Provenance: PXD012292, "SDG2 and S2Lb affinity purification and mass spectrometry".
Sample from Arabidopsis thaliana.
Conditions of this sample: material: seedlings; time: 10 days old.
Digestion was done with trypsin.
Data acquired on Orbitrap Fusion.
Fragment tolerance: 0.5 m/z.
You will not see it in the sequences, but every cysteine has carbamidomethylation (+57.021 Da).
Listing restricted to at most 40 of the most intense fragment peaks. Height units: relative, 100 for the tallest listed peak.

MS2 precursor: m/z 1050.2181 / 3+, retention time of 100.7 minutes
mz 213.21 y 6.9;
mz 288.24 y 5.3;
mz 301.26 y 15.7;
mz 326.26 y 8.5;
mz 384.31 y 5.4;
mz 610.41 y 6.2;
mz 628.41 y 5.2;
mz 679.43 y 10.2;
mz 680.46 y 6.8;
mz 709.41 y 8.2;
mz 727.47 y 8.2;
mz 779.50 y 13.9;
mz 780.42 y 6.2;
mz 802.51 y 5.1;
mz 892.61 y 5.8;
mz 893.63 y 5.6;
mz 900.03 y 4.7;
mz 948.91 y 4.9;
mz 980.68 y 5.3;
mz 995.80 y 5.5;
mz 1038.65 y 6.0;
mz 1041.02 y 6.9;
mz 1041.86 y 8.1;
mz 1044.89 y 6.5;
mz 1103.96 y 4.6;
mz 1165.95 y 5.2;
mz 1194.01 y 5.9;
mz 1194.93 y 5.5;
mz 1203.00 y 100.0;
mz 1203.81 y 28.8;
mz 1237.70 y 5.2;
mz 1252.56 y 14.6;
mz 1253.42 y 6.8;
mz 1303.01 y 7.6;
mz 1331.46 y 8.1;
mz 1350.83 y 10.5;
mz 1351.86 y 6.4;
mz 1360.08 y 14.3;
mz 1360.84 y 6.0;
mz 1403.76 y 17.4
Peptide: ETISGGTVPTTEVVSQVLGCLQLPHDAALR
ID confidence: fairly high, 90%
Mods: only the fixed ones; Molecular formula: C135H226N38O46S; Calculated mass: 3147.6234 Da; Mass error: +2.9 ppm; Explained intensity: 55%; Bonds covered: 9 of 29; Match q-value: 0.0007; Residues the ladder does not order: E1-S4, G6-T7, P9-T10, T11-L18, G19-Q22, P24-A28, L29-R30
What each peak is: y_2 288.24, y_7 779.50, y_8 892.61, y_12 1350.83, y_20^2 1103.96, y_22^2 1203.00, y_22^3 802.51, y_23^2 1252.56, y_25^2 1331.46, y_26^2 1360.08, b_18^2 900.03, b_2-H2O 213.21, b_3-H2O 326.26, b_7-H2O 628.41, b_8-H2O 727.47, y_7 13C 780.42, y_12 13C 1351.86